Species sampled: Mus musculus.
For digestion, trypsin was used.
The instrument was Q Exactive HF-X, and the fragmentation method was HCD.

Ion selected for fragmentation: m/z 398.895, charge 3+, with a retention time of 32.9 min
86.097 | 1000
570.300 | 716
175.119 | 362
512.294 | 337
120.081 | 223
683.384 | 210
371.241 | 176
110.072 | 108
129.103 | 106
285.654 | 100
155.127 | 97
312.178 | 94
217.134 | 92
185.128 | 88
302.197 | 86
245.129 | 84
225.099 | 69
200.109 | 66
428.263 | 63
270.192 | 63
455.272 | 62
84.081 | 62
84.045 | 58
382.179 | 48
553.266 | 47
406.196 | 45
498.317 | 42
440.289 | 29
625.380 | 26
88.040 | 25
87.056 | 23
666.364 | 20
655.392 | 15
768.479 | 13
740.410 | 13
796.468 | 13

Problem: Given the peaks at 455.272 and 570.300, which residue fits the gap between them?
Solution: Difference 115.028, in line with aspartate (D) (residue mass 115.027).

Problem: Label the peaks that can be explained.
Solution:
175.119: y(1)
312.178: y(2)
200.109: y(3)(2+)
512.294: y(4)
625.380: y(5)
740.410: y(6)
455.272: b(4)
570.300: b(5)
285.654: b(5)(2+)
683.384: b(6)
796.468: b(7)
382.179: y(3)-17
120.081: b(2)-17(2+)
666.364: b(6)-17
655.392: a(6)
768.479: a(7)
225.099: int SH
84.045: Q-17 immonium
86.097: L/I immonium
88.040: D immonium
110.072: H immonium

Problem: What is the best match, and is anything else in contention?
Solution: VRAQDLLSHR 99%

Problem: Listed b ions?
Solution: b4, b5, b6 and b7.